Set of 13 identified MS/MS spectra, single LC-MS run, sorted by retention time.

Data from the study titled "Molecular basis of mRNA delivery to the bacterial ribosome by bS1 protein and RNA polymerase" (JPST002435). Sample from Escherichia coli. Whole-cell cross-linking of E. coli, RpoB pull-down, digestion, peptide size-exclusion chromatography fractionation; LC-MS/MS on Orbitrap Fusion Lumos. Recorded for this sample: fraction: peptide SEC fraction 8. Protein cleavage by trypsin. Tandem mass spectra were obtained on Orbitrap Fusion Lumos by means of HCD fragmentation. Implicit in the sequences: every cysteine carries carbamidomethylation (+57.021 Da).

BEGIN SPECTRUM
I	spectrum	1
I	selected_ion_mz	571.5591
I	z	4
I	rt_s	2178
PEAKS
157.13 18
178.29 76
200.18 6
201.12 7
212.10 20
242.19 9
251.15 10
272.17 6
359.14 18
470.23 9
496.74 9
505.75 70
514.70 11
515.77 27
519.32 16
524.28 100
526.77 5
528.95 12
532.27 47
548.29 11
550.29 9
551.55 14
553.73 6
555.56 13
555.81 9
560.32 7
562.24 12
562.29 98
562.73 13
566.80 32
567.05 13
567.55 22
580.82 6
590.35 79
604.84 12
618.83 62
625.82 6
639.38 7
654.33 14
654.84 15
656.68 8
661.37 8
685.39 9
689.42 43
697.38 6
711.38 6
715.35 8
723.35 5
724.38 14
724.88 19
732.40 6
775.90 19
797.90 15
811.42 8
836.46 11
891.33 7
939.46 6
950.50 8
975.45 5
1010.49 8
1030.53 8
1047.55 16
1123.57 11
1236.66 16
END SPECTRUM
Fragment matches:
| m/z | ion |
|---|---|
| 519.32 | y5 |
| 590.35 | y6 |
| 689.42 | y7 |
| 836.46 | y8 |
| 950.50 | y9 |
| 1047.55 | y10 |
| 524.28 | y10^2 |
| 580.82 | y11^2 |
| 939.46 | b9 |
| 470.23 | b9^2 |
| 1010.49 | b10 |
| 505.75 | b10^2 |
| 1123.57 | b11 |
| 562.29 | b11^2 |
| 1236.66 | b12 |
| 618.83 | b12^2 |
| 724.38 | b14^2 |
| 797.90 | b15^2 |
| 532.27 | b15^3 |
| 201.12 | y2-NH3 |
| 1030.53 | y10-NH3 |
| 515.77 | y10-NH3^2 |
| 496.74 | b10-H2O^2 |
| 555.56 | precursor-CH4SO^4 |
| 567.05 | precursor-H2O^4 |
| 212.10 | internal PN |
| 359.14 | internal PNM[Oxidation] |
| 555.81 | precursor-CH4SO^4 M+1 |
| 724.88 | b14^2 M+1 |
Match: AHVKGESTEALLPNM[Oxidation]VATSLAK (90%)
Mods: oxidation on M15
Elemental formula: C98H167N27O33S
Share of listed intensity explained: 65%

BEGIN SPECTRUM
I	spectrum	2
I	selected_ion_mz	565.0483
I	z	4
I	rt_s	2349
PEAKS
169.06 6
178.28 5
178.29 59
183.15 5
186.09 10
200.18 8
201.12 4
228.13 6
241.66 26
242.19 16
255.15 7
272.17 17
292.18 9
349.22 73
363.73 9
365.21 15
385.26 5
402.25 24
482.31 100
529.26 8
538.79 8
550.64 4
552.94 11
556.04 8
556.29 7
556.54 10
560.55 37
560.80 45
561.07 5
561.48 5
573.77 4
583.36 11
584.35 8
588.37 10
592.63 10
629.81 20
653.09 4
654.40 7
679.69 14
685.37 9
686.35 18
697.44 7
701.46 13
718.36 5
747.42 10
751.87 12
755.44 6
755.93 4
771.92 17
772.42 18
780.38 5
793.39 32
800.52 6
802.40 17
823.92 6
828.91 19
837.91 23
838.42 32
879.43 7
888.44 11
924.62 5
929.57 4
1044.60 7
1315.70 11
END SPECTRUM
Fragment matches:
| m/z | ion |
|---|---|
| 272.17 | y2 |
| 385.26 | y3 |
| 482.31 | y4 |
| 241.66 | y4^2 |
| 583.36 | y5 |
| 292.18 | y5^2 |
| 654.40 | y6 |
| 755.44 | y7 |
| 186.09 | b2 |
| 629.81 | b11^2 |
| 686.35 | b12^2 |
| 751.87 | b13^2 |
| 802.40 | b14^2 |
| 837.91 | b15^2 |
| 888.44 | b16^2 |
| 592.63 | b16^3 |
| 255.15 | y2-NH3 |
| 169.06 | b2-NH3 |
| 793.39 | b14-H2O^2 |
| 828.91 | b15-H2O^2 |
| 879.43 | b16-H2O^2 |
| 560.55 | precursor-H2O^4 |
| 560.80 | precursor-NH3^4 |
| 838.42 | b15^2 M+1 |
Match: GQQQGFHPHQLIMTATPIPR (90%)
Mods: none
Elemental formula: C100H157N31O27S
Share of listed intensity explained: 51%

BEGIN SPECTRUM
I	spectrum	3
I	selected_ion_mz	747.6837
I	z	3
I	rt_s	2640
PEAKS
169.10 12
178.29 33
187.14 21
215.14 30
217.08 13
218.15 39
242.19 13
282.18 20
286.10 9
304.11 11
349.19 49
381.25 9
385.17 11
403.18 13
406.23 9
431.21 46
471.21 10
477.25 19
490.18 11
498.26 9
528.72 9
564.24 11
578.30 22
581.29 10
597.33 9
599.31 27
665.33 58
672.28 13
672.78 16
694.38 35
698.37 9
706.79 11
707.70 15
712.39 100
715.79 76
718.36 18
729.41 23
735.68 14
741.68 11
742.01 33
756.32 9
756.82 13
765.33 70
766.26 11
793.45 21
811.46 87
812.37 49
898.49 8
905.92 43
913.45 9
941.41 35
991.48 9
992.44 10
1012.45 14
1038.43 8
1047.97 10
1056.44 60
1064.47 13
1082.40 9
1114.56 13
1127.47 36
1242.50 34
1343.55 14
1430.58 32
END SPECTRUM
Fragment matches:
| m/z | ion |
|---|---|
| 218.15 | y2 |
| 349.19 | y3 |
| 477.25 | y4 |
| 578.30 | y5 |
| 665.33 | y6 |
| 812.37 | y7 |
| 941.41 | y8 |
| 471.21 | y8^2 |
| 1056.44 | y9 |
| 528.72 | y9^2 |
| 1127.47 | y10 |
| 564.24 | y10^2 |
| 1242.50 | y11 |
| 1343.55 | y12 |
| 672.28 | y12^2 |
| 1430.58 | y13 |
| 715.79 | y13^2 |
| 765.33 | y14^2 |
| 905.92 | y17^2 |
| 1064.47 | y20^2 |
| 215.14 | b2 |
| 431.21 | b4 |
| 599.31 | b6 |
| 712.39 | b7 |
| 811.46 | b8 |
| 898.49 | b9 |
| 1114.56 | b11 |
| 992.44 | y9-CH4SO |
| 1038.43 | y9-H2O |
| 706.79 | y13-H2O^2 |
| 756.32 | y14-H2O^2 |
| 581.29 | b6-H2O |
| 694.38 | b7-H2O |
| 793.45 | b8-H2O |
| 187.14 | a2 |
| 741.68 | precursor-H2O^3 |
| 742.01 | precursor-NH3^3 |
| 169.10 | internal PA |
| 217.08 | internal TD |
| 282.18 | internal PAI |
| 286.10 | internal STD-H2O |
| 304.11 | internal STD |
| 381.25 | internal PAIV |
| 385.17 | internal DTPA |
| 403.18 | internal VSTD |
| 672.78 | y12^2 M+1 |
| 756.82 | y14-H2O^2 M+1 |
Match: LTDTPAIVSTDADEM[Oxidation]STQMAK (99%)
Mods: oxidation on M15
Elemental formula: C91H153N23O38S2
Share of listed intensity explained: 85%

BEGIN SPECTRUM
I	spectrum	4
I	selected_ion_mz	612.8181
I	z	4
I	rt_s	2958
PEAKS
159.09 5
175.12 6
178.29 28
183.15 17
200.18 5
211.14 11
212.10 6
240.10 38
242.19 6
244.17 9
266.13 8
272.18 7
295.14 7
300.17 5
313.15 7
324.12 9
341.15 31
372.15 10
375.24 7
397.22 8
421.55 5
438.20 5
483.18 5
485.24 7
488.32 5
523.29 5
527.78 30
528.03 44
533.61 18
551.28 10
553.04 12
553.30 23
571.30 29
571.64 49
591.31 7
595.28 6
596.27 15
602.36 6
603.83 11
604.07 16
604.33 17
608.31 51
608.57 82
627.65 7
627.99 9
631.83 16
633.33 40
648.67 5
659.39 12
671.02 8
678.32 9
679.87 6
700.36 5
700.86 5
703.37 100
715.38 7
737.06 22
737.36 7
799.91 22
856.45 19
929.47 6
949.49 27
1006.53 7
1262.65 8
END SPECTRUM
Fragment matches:
| m/z | ion |
|---|---|
| 244.17 | y2 |
| 929.47 | y8 |
| 1262.65 | y11 |
| 631.83 | y11^2 |
| 421.55 | y11^3 |
| 700.36 | y12^2 |
| 799.91 | y14^2 |
| 533.61 | y14^3 |
| 856.45 | y15^2 |
| 571.30 | y15^3 |
| 949.49 | y16^2 |
| 633.33 | y16^3 |
| 671.02 | y17^3 |
| 703.37 | y18^3 |
| 527.78 | y18^4 |
| 737.06 | y19^3 |
| 553.04 | y19^4 |
| 240.10 | b2 |
| 341.15 | b3 |
| 438.20 | b4 |
| 551.28 | b5 |
| 737.36 | b6 |
| 324.12 | b3-NH3 |
| 212.10 | a2 |
| 313.15 | a3 |
| 523.29 | a5 |
| 608.31 | precursor-H2O^4 |
| 608.57 | precursor-NH3^4 |
| 183.15 | internal PL-CO |
| 211.14 | internal PL |
| 266.13 | internal QH |
| 272.18 | internal LW-CO |
| 300.17 | internal LW |
| 397.22 | internal PLW |
| 159.09 | immonium W |
| 528.03 | y18^4 M+1 |
| 553.30 | y19^4 M+1 |
| 571.64 | y15^3 M+1 |
| 700.86 | y12^2 M+1 |
Match: [Gln->pyro-Glu]-QQTPLWLAQHPHVMAFHQAPK (99%)
Mods: cyclisation to pyroglutamate on the N-terminus
Elemental formula: C114H166N32O27S
Share of listed intensity explained: 78%

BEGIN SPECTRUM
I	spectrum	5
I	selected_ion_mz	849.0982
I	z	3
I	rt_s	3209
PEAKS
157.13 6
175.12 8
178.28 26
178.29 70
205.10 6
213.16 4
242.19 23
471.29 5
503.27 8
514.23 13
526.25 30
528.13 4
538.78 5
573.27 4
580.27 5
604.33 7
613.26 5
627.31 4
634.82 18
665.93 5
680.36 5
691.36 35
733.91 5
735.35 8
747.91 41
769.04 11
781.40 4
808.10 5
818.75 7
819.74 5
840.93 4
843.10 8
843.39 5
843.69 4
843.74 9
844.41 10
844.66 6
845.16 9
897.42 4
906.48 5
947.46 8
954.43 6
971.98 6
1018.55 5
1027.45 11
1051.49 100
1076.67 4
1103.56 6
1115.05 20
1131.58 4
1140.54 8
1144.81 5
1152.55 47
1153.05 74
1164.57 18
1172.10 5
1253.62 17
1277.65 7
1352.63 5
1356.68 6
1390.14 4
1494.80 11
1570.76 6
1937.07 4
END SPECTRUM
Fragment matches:
| m/z | ion |
|---|---|
| 175.12 | y1 |
| 613.26 | y4 |
| 897.42 | y7 |
| 954.43 | y8 |
| 1051.49 | y9 |
| 526.25 | y9^2 |
| 1164.57 | y10 |
| 1277.65 | y11 |
| 1152.55 | y20^2 |
| 242.19 | b2 |
| 634.82 | b11^2 |
| 691.36 | b12^2 |
| 1494.80 | b13 |
| 747.91 | b13^2 |
| 843.10 | precursor-H2O^3 |
| 1153.05 | y20^2 M+1 |
Match: LKPGQDSIHYEILPGGQVFMCR (90%)
Mods: only the fixed ones
Elemental formula: C113H177N31O32S2
Share of listed intensity explained: 52%

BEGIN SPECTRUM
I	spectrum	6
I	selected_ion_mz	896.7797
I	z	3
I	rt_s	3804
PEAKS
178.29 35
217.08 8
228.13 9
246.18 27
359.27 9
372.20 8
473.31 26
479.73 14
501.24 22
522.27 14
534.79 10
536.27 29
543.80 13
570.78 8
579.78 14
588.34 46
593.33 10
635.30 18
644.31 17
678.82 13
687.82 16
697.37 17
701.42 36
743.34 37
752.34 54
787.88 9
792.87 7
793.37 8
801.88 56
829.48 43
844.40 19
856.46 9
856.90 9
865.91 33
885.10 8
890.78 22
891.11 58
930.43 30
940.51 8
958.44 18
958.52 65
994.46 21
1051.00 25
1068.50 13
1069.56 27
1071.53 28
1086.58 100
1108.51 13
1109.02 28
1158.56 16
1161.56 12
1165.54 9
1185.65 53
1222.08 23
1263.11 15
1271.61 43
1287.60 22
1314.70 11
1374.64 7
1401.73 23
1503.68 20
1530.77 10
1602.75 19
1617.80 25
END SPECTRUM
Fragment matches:
| m/z | ion |
|---|---|
| 246.18 | y2 |
| 359.27 | y3 |
| 473.31 | y4 |
| 588.34 | y5 |
| 701.42 | y6 |
| 829.48 | y7 |
| 958.52 | y8 |
| 1086.58 | y9 |
| 543.80 | y9^2 |
| 1185.65 | y10 |
| 593.33 | y10^2 |
| 1314.70 | y11 |
| 1401.73 | y12 |
| 1530.77 | y13 |
| 1617.80 | y14 |
| 372.20 | b3 |
| 501.24 | b4 |
| 697.37 | b6 |
| 844.40 | b7 |
| 958.44 | b8 |
| 479.73 | b8^2 |
| 1071.53 | b9 |
| 536.27 | b9^2 |
| 1158.56 | b10 |
| 579.78 | b10^2 |
| 1287.60 | b11 |
| 644.31 | b11^2 |
| 1374.64 | b12 |
| 687.82 | b12^2 |
| 1503.68 | b13 |
| 752.34 | b13^2 |
| 1602.75 | b14 |
| 801.88 | b14^2 |
| 865.91 | b15^2 |
| 930.43 | b16^2 |
| 994.46 | b17^2 |
| 1051.00 | b18^2 |
| 1108.51 | b19^2 |
| 1165.54 | b20^2 |
| 1222.08 | b21^2 |
| 1271.61 | b22^2 |
| 940.51 | y8-H2O |
| 1069.56 | y9-NH3 |
| 534.79 | y9-H2O^2 |
| 570.78 | b10-H2O^2 |
| 635.30 | b11-H2O^2 |
| 678.82 | b12-H2O^2 |
| 743.34 | b13-H2O^2 |
| 792.87 | b14-H2O^2 |
| 793.37 | b14-NH3^2 |
| 856.90 | b15-H2O^2 |
| 1263.11 | b22-NH3^2 |
| 890.78 | precursor-H2O^3 |
| 891.11 | precursor-NH3^3 |
| 217.08 | internal SE |
| 228.13 | internal NL |
| 1109.02 | b19^2 M+1 |
Match: TNREPVM[Oxidation]NLSESEVQEQLDNLVK (99%)
Mods: oxidation on M7
Elemental formula: C111H186N32O43S
Share of listed intensity explained: 93%

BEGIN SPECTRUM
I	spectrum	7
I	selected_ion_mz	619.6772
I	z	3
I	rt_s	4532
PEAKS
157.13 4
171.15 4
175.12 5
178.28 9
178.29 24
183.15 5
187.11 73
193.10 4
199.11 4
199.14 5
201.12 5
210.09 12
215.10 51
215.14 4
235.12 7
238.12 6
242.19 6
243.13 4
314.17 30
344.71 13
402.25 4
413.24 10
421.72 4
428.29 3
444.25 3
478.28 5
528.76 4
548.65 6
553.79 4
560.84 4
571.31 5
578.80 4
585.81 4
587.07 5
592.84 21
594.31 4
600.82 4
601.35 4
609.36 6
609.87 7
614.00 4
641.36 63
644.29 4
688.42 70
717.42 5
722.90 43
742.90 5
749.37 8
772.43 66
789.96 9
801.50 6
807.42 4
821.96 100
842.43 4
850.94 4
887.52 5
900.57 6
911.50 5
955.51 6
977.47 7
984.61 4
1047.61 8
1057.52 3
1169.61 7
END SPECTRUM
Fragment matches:
| m/z | ion |
|---|---|
| 175.12 | y1 |
| 478.28 | y4 |
| 688.42 | y6 |
| 344.71 | y6^2 |
| 801.50 | y7 |
| 900.57 | y8 |
| 1047.61 | y9 |
| 592.84 | y10^2 |
| 641.36 | y11^2 |
| 722.90 | y12^2 |
| 772.43 | y13^2 |
| 821.96 | y14^2 |
| 215.10 | b2 |
| 314.17 | b3 |
| 413.24 | b4 |
| 528.76 | b9^2 |
| 1169.61 | b10 |
| 560.84 | y10-CH4SO^2 |
| 609.36 | y11-CH4SO^2 |
| 789.96 | y14-CH4SO^2 |
| 187.11 | a2 |
| 614.00 | precursor-NH3^3 |
| 171.15 | internal VV-CO |
| 199.14 | internal VV |
| 235.12 | internal PH |
| 594.31 | internal PHM[Oxidation]VI |
| 609.87 | y11-CH4SO^2 M+1 |
Match: DVVVYPHM[Oxidation]VIPLFVGR (99%)
Mods: oxidation on M8
Elemental formula: C88H137N21O21S
Share of listed intensity explained: 76%

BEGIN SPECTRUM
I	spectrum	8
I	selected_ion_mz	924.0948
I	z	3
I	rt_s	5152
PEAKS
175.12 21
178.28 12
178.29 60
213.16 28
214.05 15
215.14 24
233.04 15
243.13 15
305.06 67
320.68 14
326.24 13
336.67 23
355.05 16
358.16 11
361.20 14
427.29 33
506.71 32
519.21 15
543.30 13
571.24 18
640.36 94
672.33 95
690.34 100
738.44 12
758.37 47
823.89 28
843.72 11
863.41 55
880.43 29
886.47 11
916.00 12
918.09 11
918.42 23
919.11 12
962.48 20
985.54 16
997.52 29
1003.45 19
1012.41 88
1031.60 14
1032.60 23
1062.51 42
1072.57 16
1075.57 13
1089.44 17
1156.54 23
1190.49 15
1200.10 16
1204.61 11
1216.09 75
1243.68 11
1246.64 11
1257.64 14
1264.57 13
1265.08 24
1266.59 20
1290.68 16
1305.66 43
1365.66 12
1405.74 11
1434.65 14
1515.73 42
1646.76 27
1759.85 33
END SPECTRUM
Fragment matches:
| m/z | ion |
|---|---|
| 175.12 | y1 |
| 985.54 | y7 |
| 1072.57 | y8 |
| 1405.74 | y11 |
| 1062.51 | y17^2 |
| 1156.54 | y19^2 |
| 1264.57 | y21^2 |
| 243.13 | b2 |
| 358.16 | b3 |
| 215.14 | a2 |
| 918.09 | precursor-H2O^3 |
| 918.42 | precursor-NH3^3 |
| 1265.08 | y21^2 M+1 |
Match: LEDTGMGEQM[Oxidation]QEYAVSQVLHWFR (90%)
Mods: oxidation on M10
Elemental formula: C121H180N32O39S2
Share of listed intensity explained: 14%

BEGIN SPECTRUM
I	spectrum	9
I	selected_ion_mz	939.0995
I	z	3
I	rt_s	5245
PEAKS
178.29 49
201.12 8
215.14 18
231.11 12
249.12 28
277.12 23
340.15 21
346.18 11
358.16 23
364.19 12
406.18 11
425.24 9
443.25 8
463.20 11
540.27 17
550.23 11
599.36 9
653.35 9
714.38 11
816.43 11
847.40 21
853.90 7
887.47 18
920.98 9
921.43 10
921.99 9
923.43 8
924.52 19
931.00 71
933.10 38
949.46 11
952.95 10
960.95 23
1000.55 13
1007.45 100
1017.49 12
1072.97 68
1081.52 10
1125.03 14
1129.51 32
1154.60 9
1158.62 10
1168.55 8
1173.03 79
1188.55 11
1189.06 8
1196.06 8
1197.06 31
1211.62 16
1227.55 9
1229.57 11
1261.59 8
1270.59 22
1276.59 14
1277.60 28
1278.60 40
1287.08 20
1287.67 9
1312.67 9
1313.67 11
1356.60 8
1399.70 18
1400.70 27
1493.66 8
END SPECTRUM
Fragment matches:
| m/z | ion |
|---|---|
| 949.46 | y8 |
| 1227.55 | y10 |
| 1356.60 | y11 |
| 1493.66 | y12 |
| 1007.45 | y16^2 |
| 1072.97 | y17^2 |
| 1129.51 | y18^2 |
| 1173.03 | y19^2 |
| 1229.57 | y20^2 |
| 1287.08 | y21^2 |
| 358.16 | b3 |
| 340.15 | b3-H2O |
| 540.27 | b5-H2O |
| 653.35 | b6-H2O |
| 215.14 | a2 |
| 933.10 | precursor-H2O^3 |
Match: ELDISIMPFFEHEYDSLSDDEKR (90%)
Mods: none
Elemental formula: C124H183N29O44S
Share of listed intensity explained: 38%

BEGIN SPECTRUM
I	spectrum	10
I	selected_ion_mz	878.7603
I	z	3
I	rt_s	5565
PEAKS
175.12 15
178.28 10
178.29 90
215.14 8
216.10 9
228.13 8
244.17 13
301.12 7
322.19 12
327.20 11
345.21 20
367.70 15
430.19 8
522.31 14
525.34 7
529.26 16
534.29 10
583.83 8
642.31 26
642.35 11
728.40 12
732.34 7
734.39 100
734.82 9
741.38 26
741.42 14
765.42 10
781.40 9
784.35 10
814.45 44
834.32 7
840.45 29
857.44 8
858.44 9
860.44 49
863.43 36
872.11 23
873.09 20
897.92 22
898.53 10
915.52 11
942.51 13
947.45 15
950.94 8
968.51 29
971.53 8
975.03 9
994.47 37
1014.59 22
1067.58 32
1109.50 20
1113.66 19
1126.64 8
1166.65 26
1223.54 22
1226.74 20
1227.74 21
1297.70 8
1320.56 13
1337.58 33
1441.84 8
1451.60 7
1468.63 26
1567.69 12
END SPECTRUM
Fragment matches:
| m/z | ion |
|---|---|
| 175.12 | y1 |
| 322.19 | y2 |
| 522.31 | y4 |
| 734.39 | y6 |
| 367.70 | y6^2 |
| 863.43 | y7 |
| 994.47 | y8 |
| 1109.50 | y9 |
| 1223.54 | y10 |
| 1337.58 | y11 |
| 1468.63 | y12 |
| 734.82 | y12^2 |
| 1567.69 | y13 |
| 784.35 | y13^2 |
| 897.92 | y15^2 |
| 947.45 | y16^2 |
| 642.31 | b6 |
| 741.38 | b7 |
| 840.45 | b8 |
| 968.51 | b9 |
| 1067.58 | b10 |
| 1166.65 | b11 |
| 1320.56 | y11-NH3 |
| 1451.60 | y12-NH3 |
| 215.14 | a2 |
| 873.09 | precursor-NH3^3 |
| 228.13 | internal QV |
| 301.12 | internal DGQ |
| 327.20 | internal QVV |
Match: LEDGQVVVQVVMNNDMEPDSIFR (99%)
Mods: none
Elemental formula: C112H180N30O39S2
Share of listed intensity explained: 53%

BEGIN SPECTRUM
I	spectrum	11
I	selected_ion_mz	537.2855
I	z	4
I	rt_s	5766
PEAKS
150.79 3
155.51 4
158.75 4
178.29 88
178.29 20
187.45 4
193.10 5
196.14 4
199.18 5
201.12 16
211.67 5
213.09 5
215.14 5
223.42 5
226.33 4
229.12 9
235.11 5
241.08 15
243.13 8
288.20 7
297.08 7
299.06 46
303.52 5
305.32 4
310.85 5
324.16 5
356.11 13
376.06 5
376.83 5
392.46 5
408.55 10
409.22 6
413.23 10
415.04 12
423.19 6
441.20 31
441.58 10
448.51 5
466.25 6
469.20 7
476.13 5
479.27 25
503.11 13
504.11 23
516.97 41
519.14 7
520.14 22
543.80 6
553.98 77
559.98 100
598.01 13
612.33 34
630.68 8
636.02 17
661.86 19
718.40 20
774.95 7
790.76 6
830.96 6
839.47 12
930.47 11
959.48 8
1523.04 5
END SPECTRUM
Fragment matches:
| m/z | ion |
|---|---|
| 413.23 | y3 |
| 543.80 | y8^2 |
| 612.33 | y9^2 |
| 408.55 | y9^3 |
| 661.86 | y10^2 |
| 441.58 | y10^3 |
| 718.40 | y11^2 |
| 479.27 | y11^3 |
| 774.95 | y12^2 |
| 516.97 | y12^3 |
| 839.47 | y13^2 |
| 559.98 | y13^3 |
| 448.51 | y14^4 |
| 636.02 | y15^3 |
| 241.08 | b2 |
| 356.11 | b3 |
| 469.20 | b4 |
| 830.96 | y13-NH3^2 |
| 213.09 | a2 |
| 441.20 | a4 |
Match: [Gln->pyro-Glu]-QEDIELLVHYFLHLHTR (99%)
Mods: cyclisation to pyroglutamate on the N-terminus
Elemental formula: C100H148N26O27
Share of listed intensity explained: 43%

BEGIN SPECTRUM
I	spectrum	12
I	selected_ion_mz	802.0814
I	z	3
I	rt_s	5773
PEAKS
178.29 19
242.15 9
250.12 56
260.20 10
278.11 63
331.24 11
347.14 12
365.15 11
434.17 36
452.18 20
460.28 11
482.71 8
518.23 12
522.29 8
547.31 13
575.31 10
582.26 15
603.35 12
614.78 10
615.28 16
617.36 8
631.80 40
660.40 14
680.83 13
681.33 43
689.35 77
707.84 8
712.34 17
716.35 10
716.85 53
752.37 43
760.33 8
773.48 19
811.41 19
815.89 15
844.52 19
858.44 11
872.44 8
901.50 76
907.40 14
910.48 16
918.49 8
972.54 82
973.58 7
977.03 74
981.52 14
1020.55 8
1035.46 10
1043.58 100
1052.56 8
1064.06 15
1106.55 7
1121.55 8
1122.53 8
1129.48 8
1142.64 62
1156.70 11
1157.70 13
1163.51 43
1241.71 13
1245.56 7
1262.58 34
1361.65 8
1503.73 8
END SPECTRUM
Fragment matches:
| m/z | ion |
|---|---|
| 260.20 | y2 |
| 331.24 | y3 |
| 460.28 | y4 |
| 575.31 | y5 |
| 689.35 | y6 |
| 901.50 | y8 |
| 972.54 | y9 |
| 1043.58 | y10 |
| 522.29 | y10^2 |
| 1142.64 | y11 |
| 1241.71 | y12 |
| 977.03 | y19^2 |
| 1020.55 | y20^2 |
| 1064.06 | y21^2 |
| 278.11 | b2 |
| 365.15 | b3 |
| 452.18 | b4 |
| 760.33 | b7 |
| 907.40 | b8 |
| 1035.46 | b10 |
| 1163.51 | b11 |
| 1262.58 | b12 |
| 1361.65 | b13 |
| 1503.73 | b15 |
| 347.14 | b3-H2O |
| 434.17 | b4-H2O |
| 1245.56 | b12-NH3 |
| 250.12 | a2 |
| 242.15 | internal VAA |
Match: NYSSPPNFGAQVVAAVLNDEALK (99%)
Mods: none
Elemental formula: C107H166N28O35
Share of listed intensity explained: 62%
Looks chimeric with: ANDAAGDGTTTATVLAQAIITEGLK (3+, m/z 801.42): y5 547.31, y6 660.40, y7 773.48, y8 844.52, y11 1156.70

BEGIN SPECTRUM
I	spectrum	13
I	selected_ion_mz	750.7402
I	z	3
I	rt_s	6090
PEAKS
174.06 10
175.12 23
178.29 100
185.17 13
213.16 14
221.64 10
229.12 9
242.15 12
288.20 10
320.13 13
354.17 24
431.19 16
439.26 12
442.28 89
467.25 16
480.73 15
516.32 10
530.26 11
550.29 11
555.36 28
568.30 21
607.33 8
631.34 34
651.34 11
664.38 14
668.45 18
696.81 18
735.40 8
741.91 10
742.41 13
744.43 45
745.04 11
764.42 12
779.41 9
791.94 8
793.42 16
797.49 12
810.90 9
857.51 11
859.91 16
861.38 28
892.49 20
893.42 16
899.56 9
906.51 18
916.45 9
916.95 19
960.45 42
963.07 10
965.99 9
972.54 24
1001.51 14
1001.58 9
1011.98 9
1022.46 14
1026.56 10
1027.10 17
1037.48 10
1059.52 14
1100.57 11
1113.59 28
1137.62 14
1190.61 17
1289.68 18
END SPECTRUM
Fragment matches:
| m/z | ion |
|---|---|
| 175.12 | y1 |
| 442.28 | y4 |
| 221.64 | y4^2 |
| 555.36 | y5 |
| 668.45 | y6 |
| 797.49 | y7 |
| 1026.56 | y9 |
| 1113.59 | y10 |
| 892.49 | y16^2 |
| 354.17 | b3 |
| 467.25 | b4 |
| 568.30 | b5 |
| 1137.62 | b10 |
| 550.29 | b5-H2O |
| 651.34 | b6-H2O |
| 764.42 | b7-H2O |
| 439.26 | a4 |
Match: [Gln->pyro-Glu]-QELLTTLQNLSNDELLPVAR (99%)
Mods: cyclisation to pyroglutamate on the N-terminus
Elemental formula: C98H164N26O34
Share of listed intensity explained: 32%